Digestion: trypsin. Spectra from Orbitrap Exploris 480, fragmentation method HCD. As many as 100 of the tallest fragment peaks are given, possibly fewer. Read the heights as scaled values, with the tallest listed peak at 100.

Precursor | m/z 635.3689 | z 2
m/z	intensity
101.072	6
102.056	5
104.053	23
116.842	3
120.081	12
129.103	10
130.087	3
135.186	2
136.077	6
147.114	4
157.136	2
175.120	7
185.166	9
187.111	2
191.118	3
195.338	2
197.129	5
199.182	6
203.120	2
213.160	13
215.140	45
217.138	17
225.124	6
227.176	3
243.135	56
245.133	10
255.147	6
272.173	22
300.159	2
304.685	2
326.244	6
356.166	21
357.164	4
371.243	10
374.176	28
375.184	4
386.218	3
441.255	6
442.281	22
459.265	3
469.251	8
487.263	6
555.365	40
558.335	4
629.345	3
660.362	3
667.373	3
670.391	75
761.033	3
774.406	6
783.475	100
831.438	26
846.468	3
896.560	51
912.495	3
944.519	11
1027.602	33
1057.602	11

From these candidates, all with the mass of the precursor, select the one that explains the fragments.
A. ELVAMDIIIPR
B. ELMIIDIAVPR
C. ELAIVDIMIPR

Option B. Number of matched b and y ions: 4 for A, 12 for B and 4 for C.

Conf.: 99%
What each peak is: 102.056 = a1; 104.053 = imm. M; 175.120 = y1; 197.129 = int(VP); 199.182 = int(II-CO); 215.140 = a2; 217.138 = int(LM-CO); 225.124 = b2-H2O; 227.176 = int(II); 243.135 = b2; 245.133 = int(LM); 255.147 = y2-NH3; 272.173 = y2; 300.159 = int(DIA); 356.166 = b3-H2O; 371.243 = y3; 374.176 = b3; 442.281 = y4; 459.265 = a4; 469.251 = b4-H2O; 487.263 = b4; 555.365 = y5; 670.391 = y6; 783.475 = y7; 896.560 = y8; 1027.602 = y9